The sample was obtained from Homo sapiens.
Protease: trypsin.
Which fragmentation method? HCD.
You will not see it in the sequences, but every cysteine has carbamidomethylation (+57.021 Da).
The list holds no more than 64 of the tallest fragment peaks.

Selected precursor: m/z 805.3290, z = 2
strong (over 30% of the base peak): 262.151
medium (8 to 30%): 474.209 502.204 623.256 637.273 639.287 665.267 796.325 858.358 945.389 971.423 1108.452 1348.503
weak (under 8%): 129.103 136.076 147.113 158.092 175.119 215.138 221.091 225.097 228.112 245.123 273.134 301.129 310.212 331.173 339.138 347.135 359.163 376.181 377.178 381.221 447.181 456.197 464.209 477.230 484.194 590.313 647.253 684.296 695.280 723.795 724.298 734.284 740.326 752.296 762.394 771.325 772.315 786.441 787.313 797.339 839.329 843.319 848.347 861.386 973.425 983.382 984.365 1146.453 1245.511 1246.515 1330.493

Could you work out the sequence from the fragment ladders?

The precursor is at m/z 805.3290, its charge is 2+, and its neutral mass is 1608.643 Da.

Reading from the C-terminal end, the y series starts at water plus a proton (19.018):
y1 175.119: +156.101 = R
y2 262.151: +87.032 = S
y3 377.178: +115.027 = a gap consistent with D
y4 464.209: +87.031 = S
y6 684.296: +220.087 = a gap (could be G + Y, in either order)
y7 771.325: +87.029 = S
y8 858.358: +87.033 = S
y9 945.389: +87.031 = S
y10 1108.452: +163.063 = Y
y11 1245.511: +137.059 = H
From the last y ion up to MH+: 364.14 = residues left unassigned

The b-ion series, read from the N-terminus, with a start of 1.007 (one proton):
b2 221.091: +220.084 = a gap (could be G + Y, in either order)
b(n) 502.204: +281.113 = residues left unassigned
b(n) 665.267: +163.063 = Y
b(n) 752.296: +87.029 = S
b(n) 839.329: +87.033 = S
b(n) 983.382: +144.053 = a gap (could be G + S, in either order)
b(n) 1146.453: +163.071 = Y
b(n) 1348.503: +202.050 = a gap (could be D + S, in either order)
Mass difference, last b ion to MH+ minus H2O: 243.14 = a gap (could be D + K, or R + S, in either order)

Given the precursor mass, the b ion at 221.091 and the y ion at 1245.511 break bonds that are 144.06 apart: a gap (could be G + S, in either order)
Given the precursor mass, the b ion at 983.382 and the y ion at 684.296 break bonds that are 57.02 apart: G

What the steps support is <gap 220.084><gap 144.06>HYSSSGYS<gap 115.027>SR; they leave the rest open.

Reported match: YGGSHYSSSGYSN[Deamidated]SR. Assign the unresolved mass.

220.084 Da is YG, whose residues add up to 220.085.
144.06 Da is GS, whose residues add up to 144.053.
115.027 Da is N[Deamidated], whose residues add up to 115.027.
Peptide mass: 1608.644 Da (calculated).

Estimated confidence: confident
Peak assignments:
y2	262.15
y9	945.39
y10	1108.45
b13	1348.50
b5	502.20
b6	665.27
a5	474.21
precursor-H2O++	796.33
y11++	623.26
y8	858.36
a6	637.27
y3	377.18
y1	175.12
y14++ M+1	724.30
y14++	723.80
b5-H2O	484.19
y7	771.33
int. HY	301.13
b7	752.30
y13++	695.28
y6	684.30
y4	464.21
Imm-Y	136.08
y3-H2O	359.16
b11	1146.45
y11 M+1	1246.52
y11	1245.51
int. SH	225.10
b2	221.09
b13-H2O	1330.49
int. GGSH	339.14
y2-NH3	245.12
int. HY-CO	273.13
y1-NH3	158.09
b10	983.38
b6-H2O	647.25
b4-H2O	347.14
b7-H2O	734.28
b8	839.33
y4-NH3	447.18